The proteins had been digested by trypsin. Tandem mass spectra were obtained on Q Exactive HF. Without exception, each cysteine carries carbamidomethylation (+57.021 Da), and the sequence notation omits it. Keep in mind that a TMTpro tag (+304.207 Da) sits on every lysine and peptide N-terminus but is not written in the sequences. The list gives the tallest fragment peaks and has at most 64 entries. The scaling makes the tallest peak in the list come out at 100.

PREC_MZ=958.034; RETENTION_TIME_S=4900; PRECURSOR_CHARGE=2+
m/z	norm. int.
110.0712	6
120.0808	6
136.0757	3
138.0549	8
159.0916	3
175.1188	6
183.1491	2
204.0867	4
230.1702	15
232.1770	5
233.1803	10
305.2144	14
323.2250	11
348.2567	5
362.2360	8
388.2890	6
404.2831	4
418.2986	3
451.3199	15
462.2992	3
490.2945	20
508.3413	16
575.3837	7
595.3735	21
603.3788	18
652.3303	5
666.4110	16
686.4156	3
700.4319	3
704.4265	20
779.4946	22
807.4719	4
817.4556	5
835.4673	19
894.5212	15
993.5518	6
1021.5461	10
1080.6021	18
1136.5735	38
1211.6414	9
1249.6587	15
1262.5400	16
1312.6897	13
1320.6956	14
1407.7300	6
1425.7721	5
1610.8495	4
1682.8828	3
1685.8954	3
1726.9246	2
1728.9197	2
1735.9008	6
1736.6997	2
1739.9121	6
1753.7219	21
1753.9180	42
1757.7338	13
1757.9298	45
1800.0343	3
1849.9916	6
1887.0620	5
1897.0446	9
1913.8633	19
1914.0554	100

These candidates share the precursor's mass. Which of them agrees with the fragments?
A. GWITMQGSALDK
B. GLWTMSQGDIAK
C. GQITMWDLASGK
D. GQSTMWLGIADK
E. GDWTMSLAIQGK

C: GQITMWDLASGK. How many b and y ions does each candidate match? 4 for A, 2 for B, 20 for C, 4 for D and 4 for E.

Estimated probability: 0.99
Marked peaks:
y1	451.32
y2	508.34
y3	595.37
y4	666.41
y5	779.49
y6	894.52
y7	1080.60
y8	1211.64
y9	1312.69
y10	1425.77
b1	362.24
b2	490.29
b3	603.38
b4	704.43
b5	835.47
b6	1021.55
b7	1136.57
b8	1249.66
b9	1320.70
b10	1407.73
b4-H2O	686.42
b5-H2O	817.46
a2	462.30
a3	575.38
a5	807.47
a6	993.55
imm W	159.09
whole tag	305.21